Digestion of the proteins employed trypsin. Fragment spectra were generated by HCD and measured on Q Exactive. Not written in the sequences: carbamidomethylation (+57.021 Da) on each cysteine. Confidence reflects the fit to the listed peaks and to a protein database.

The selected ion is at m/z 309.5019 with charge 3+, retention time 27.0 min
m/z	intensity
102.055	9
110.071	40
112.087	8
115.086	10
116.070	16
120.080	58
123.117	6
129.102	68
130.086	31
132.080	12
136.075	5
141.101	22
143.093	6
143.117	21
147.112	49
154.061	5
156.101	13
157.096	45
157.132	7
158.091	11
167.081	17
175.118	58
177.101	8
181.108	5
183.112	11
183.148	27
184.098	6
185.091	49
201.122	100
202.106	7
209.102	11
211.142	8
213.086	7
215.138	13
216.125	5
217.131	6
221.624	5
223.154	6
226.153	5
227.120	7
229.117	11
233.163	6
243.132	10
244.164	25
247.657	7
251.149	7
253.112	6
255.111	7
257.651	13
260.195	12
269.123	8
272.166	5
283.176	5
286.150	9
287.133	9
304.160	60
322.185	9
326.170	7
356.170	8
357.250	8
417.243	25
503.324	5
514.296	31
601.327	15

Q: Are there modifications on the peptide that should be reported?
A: None.

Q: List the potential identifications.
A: {"DLPSPIER": "99%"}

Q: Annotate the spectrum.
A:
102.06 immonium E
112.09 immonium R-NH3
158.09 y(1)-NH3
175.12 y(1)
201.12 a(2)
229.12 b(2)
257.65 y(4)^2
286.15 y(2)-H2O
287.13 y(2)-NH3
304.16 y(2)
326.17 b(3)
417.24 y(3)
514.30 y(4)
601.33 y(5)

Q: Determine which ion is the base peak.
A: Assignment for m/z 201.122: a(2), i.e. the first 2 residues (DL), charge 1+, minus CO.

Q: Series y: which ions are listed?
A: y1, y2, y3, y4 and y5.

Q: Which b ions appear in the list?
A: b2 and b3.

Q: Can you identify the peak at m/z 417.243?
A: At m/z 417.243 the ion is y(3), which denotes the last 3 residues (IER), charge 1+.